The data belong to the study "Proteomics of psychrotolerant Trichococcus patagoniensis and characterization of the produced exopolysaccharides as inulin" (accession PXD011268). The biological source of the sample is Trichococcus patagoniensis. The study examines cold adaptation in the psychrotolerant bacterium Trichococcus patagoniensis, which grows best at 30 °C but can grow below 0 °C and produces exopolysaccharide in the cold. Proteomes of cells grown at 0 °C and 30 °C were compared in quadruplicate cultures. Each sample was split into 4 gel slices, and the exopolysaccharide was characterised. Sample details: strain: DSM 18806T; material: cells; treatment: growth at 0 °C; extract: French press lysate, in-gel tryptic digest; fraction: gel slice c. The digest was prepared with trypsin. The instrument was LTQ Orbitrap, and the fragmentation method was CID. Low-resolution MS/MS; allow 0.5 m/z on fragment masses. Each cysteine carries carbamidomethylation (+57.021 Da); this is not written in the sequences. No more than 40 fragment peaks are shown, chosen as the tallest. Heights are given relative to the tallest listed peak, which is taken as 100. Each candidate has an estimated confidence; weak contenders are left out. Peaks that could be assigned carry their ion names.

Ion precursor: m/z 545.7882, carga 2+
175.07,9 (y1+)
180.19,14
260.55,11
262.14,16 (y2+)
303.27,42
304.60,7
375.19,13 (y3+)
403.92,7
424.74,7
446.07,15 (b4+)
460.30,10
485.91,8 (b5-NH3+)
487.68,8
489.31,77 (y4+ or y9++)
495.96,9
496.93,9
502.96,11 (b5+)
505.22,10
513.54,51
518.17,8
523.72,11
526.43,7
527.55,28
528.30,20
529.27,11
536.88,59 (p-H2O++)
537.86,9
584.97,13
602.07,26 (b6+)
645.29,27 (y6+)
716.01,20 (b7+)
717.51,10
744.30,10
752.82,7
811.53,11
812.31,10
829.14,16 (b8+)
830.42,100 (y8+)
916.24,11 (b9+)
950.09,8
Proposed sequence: LM[Oxidation]GQGVNLSR - near certain, 99%
Precursor mass error: +1.6 ppm
Matched intensity: 54%
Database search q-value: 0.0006
Organism: Trichococcus patagoniensis
Observed mass: 1089.562 Da
Residues the ladder does not order: L1-M2, G3-Q4